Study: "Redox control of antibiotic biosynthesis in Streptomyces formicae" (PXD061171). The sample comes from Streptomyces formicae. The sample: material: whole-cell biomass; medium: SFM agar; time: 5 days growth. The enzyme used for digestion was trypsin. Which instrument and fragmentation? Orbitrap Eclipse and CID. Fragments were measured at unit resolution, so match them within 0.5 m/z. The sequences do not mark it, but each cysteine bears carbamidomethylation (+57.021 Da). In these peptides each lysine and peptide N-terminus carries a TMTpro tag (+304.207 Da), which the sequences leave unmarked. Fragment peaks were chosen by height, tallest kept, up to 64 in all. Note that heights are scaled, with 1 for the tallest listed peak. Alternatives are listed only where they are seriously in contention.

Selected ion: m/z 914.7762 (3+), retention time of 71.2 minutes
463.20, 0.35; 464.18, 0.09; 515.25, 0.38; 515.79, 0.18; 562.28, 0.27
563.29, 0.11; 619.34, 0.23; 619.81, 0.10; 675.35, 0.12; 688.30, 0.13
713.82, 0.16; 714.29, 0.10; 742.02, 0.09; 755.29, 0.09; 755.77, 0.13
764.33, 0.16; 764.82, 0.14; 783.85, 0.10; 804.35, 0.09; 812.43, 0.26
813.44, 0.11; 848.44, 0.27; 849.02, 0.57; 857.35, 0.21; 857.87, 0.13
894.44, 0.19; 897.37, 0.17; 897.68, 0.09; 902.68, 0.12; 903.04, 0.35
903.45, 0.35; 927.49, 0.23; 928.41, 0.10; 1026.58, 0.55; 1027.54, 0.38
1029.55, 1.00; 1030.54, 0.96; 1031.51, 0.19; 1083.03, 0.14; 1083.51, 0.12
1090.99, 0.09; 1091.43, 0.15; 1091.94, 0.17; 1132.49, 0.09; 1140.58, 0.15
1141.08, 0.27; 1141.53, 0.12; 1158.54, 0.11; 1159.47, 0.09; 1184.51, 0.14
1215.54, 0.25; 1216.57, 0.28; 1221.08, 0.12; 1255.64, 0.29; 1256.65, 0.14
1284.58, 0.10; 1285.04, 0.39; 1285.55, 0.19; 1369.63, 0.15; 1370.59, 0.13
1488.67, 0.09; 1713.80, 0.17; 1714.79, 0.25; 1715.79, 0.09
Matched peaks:
mz,ion
1029.55,y(9)
1026.58,b(6)
1285.04,b(22)²⁺
515.25,y(9)²⁺
1027.54,b(6) iso1
463.20,y(4)
1255.64,b(9)
562.28,y(5)
848.44,b(14)-H2O²⁺
812.43,b(4)
1215.54,y(11)
927.49,b(5)
857.35,b(14)²⁺
1713.80,b(14)
713.82,b(11)²⁺
764.33,b(12)²⁺
1369.63,b(10)
1140.58,b(19)²⁺ or y(10)-H2O
1256.65,b(9) iso1
1184.51,b(8)
1370.59,b(10) iso1
1083.51,b(7)
675.35,y(6)
563.29,y(5) iso1
813.44,b(4) iso1
1158.54,y(10)
928.41,b(5) iso1
783.85,b(13)-H2O²⁺
464.18,y(4) iso1
1090.99,b(18)²⁺
804.35,y(7)
1159.47,y(10) iso1
ID: FCTVDVGTANGTGEPQEIVCGAR
Certainty: 99%
Mods: only the fixed ones
Chemical formula: C108[13C]7H185N31[15N]2O40S2
Monoisotopic mass: 2741.3074 Da
Protein match: Phenylalanine--tRNA ligase beta subunit (pheT, A0A291Q3X9)
Position in protein: 68-90
Taxon: Streptomyces formicae
Measured neutral mass: 2741.307 Da
Order taken from the database: F1-V4, P15-Q16, C20-A22